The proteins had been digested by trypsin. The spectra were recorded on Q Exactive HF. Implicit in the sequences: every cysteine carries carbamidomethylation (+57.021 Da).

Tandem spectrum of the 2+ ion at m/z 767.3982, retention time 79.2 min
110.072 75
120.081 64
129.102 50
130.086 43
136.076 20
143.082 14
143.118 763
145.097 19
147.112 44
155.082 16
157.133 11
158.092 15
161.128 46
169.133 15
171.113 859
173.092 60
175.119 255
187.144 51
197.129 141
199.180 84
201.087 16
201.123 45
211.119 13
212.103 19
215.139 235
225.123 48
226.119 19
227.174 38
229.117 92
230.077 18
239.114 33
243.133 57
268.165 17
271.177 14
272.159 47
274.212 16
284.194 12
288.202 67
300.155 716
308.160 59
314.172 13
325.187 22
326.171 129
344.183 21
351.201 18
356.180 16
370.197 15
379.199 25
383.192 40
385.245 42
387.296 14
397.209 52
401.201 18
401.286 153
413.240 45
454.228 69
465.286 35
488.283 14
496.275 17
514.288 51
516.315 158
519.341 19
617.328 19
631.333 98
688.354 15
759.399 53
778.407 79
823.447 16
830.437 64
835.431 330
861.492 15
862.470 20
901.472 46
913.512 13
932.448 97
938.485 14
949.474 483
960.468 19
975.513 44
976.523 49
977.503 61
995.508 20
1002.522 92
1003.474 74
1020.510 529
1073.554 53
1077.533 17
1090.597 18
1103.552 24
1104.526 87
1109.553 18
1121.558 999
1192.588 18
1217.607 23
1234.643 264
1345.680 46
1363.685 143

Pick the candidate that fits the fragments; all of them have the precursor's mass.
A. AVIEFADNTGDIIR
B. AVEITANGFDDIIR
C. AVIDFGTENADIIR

Candidate B: AVEITANGFDDIIR. Looking at matched b and y ions, we get 10 for A, 15 for B and 8 for C.

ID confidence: 0.99
Fragment matches:
* 120.081 = immonium F
* 143.118 = a2
* 145.097 = int. TA-CO
* 155.082 = int. TA-H2O
* 158.092 = y1-NH3
* 171.113 = b2
* 173.092 = int. TA
* 175.119 = y1
* 187.144 = int. IT-CO
* 197.129 = int. IT-H2O
* 199.180 = int. II-CO
* 201.123 = int. VE-CO
* 215.139 = int. IT
* 225.123 = int. EI-H2O
* 227.174 = int. II
* 229.117 = int. VE
* 243.133 = int. EI
* 271.177 = y2-NH3
* 272.159 = a3
* 288.202 = y2
* 300.155 = b3
* 326.171 = int. EIT-H2O
* 344.183 = int. EIT
* 385.245 = a4
* 401.286 = y3
* 413.240 = b4
* 496.275 = b5-H2O
* 514.288 = b5
* 516.315 = y4
* 778.407 = y6
* 835.431 = y7
* 932.448 = y8-NH3
* 949.474 = y8
* 1020.510 = y9
* 1103.552 = y10-H2O
* 1104.526 = y10-NH3
* 1121.558 = y10
* 1217.607 = y11-NH3
* 1234.643 = y11
* 1345.680 = y12-H2O
* 1363.685 = y12